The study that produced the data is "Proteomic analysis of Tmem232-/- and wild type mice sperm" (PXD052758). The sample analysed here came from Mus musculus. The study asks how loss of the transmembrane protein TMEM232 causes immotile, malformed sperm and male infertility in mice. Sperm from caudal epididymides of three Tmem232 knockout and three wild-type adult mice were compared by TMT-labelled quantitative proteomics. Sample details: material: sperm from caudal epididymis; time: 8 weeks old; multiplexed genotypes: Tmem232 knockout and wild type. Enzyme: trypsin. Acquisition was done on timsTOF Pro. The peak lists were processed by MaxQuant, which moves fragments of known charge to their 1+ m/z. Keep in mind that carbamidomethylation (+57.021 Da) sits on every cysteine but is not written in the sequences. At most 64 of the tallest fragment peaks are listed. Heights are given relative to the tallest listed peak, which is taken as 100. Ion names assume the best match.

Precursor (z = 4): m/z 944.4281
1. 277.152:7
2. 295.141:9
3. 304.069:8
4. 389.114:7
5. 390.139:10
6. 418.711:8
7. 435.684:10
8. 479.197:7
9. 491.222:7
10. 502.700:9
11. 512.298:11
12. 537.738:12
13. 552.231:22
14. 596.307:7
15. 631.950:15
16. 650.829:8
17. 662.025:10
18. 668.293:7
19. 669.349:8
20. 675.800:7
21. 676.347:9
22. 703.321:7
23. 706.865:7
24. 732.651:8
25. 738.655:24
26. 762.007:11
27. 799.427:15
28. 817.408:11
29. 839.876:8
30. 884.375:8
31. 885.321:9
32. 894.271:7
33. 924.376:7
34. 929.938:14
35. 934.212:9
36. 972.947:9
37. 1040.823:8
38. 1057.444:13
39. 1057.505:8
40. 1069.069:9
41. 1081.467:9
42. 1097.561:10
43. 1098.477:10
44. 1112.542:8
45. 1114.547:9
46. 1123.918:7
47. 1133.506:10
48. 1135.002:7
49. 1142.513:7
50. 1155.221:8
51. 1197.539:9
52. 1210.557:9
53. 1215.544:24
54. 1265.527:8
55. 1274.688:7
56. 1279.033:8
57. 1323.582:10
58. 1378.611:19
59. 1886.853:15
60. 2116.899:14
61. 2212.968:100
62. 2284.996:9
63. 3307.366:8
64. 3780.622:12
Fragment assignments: 512.298 = y4, 799.427 = y6 +WT, 1112.542 = y9 +PTD, 2212.968 = y18, 1142.513 = y19++ +A, 762.007 = y19+++, 1215.544 = b10, 1378.611 = b11 +Y, 596.307 = y5-NH3, 1098.477 = y18-NH3++, 1133.506 = y19-H2O++, 1197.539 = b10-H2O, 1323.582 = b22-NH3++
Likeliest peptide: EGNELYHCVIYLAPGDYHCFHSPTDWTISHR (prob. 60%)
Observed mass: 3773.683 Da